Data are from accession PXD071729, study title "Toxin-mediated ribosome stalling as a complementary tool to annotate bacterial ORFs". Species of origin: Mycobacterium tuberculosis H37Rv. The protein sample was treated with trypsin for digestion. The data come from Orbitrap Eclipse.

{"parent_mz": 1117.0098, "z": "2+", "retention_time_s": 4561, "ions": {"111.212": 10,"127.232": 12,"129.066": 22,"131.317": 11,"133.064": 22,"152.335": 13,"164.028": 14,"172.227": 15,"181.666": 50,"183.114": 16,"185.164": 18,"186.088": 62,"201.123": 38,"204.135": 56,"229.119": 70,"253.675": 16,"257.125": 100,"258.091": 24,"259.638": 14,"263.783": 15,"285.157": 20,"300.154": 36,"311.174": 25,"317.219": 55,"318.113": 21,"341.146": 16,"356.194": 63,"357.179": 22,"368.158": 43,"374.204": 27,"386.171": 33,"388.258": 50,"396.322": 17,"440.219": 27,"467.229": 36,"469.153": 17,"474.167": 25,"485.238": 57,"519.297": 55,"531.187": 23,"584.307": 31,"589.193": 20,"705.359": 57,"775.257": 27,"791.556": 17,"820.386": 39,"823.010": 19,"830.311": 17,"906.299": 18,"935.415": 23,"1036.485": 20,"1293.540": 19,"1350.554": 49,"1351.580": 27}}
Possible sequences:
1. VEAGQVIADGPC(cam)TDDGEMALGK | 0.99
Mods: carbamidomethylation on C12
Elemental formula: C91H149N25O36S2
Theoretical neutral mass: 2232.0038 Da
Explained intensity: 67%
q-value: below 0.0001
From protein: DNA-directed RNA polymerase subunit beta (rpoB, P9WGY9)
Organism: Mycobacterium tuberculosis
Precursor neutral mass: 2232.005 Da
Residues whose order the peaks leave open: V1-E2, I7-D9, P11-T13, G16-E17, G21-K22
Fragment matches: [(204.135, "y2"), (317.219, "y3"), (388.258, "y4"), (519.297, "y5"), (705.359, "y7"), (820.386, "y8"), (935.415, "y9"), (1293.540, "y12"), (1350.554, "y13"), (229.119, "b2"), (300.154, "b3"), (357.179, "b4"), (485.238, "b5"), (584.307, "b6"), (467.229, "b5-18"), (201.123, "a2"), (129.066, "int. AG"), (186.088, "int. GQ"), (257.125, "int. AGQ"), (258.091, "int. PC(cam)"), (285.157, "int. GQV"), (318.113, "int. GEM"), (341.146, "int. ADGP"), (356.194, "int. AGQV"), (386.171, "int. EAGQ"), (474.167, "int. PC(cam)TD"), (589.193, "int. PC(cam)TDD")]